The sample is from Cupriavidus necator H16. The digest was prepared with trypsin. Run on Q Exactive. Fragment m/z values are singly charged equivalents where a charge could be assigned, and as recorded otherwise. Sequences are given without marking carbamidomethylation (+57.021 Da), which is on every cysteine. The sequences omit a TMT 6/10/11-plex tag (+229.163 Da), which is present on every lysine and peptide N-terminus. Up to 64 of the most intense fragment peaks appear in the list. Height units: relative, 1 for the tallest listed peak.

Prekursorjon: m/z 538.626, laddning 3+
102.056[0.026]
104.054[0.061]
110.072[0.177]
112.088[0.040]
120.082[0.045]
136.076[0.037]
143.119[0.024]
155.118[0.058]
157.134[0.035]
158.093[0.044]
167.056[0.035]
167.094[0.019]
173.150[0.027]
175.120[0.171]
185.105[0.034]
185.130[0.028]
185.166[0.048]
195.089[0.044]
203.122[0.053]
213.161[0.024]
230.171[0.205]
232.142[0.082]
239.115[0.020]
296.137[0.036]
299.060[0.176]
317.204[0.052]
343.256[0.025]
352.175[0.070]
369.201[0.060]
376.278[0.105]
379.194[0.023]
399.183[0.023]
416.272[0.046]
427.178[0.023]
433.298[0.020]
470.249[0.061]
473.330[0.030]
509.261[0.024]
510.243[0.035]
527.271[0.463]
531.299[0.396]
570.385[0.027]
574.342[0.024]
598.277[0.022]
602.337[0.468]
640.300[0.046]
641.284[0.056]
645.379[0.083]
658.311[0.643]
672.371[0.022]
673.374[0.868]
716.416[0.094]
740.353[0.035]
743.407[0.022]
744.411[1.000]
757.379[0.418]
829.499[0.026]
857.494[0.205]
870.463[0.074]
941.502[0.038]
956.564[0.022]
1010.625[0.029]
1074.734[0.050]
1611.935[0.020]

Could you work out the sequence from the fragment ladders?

For the precursor at m/z 538.626 in charge state 3+, the neutral mass is 1612.856 Da.

y ions: C-terminus first, starting mass water plus a proton (19.018):
y1 175.120: +156.102 = R
y2 232.142: +57.022 = G
y3 369.201: +137.059 = H
y4 470.249: +101.048 = T
y5 527.271: +57.022 = G
y6 658.311: +131.040 = M
y7 757.379: +99.068 = V
y8 870.463: +113.084 = L/I
y9 941.502: +71.039 = A
MH+ minus the last y ion: 672.36 = an unresolved gap

b series read N-terminus first; origin at a proton (1.007):
b1 317.204: +316.197 = S with the terminal +229.16
b2 416.272: +99.068 = V
b3 531.299: +115.027 = D
b4 602.337: +71.038 = A
b5 673.374: +71.037 = A
b6 744.411: +71.037 = A
b7 857.494: +113.083 = L/I
b8 956.564: +99.070 = V

The peptide assignment is SVDAAAIVMGTHGR, for which the calculated mass is 1612.856 Da. These steps cannot tell L from I.

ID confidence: 0.99
Matched peaks:
104.054: imm(M)
110.072: imm(H)
112.088: imm(R-NH3)
157.134: internal-AI-CO
158.093: y1-NH3
167.094: internal-HG-CO
175.120: y1
185.105: y3++
185.130: internal-AI
185.166: internal-IV-CO
195.089: internal-HG
213.161: internal-IV
230.171: cleaved tag
232.142: y2
239.115: internal-TH
296.137: internal-GTH
317.204: b1
352.175: y3-NH3
369.201: y3
379.194: y7++
416.272: b2
427.178: internal-MGTH
470.249: y4
509.261: y5-H2O
510.243: y5-NH3
527.271: y5
531.299: b3
574.342: a4
602.337: b4
640.300: y6-H2O
641.284: y6-NH3
645.379: a5
658.311: y6
673.374: b5
716.416: a6
740.353: y7-NH3
744.411: b6
757.379: y7
829.499: a7
857.494: b7
870.463: y8
941.502: y9
956.564: b8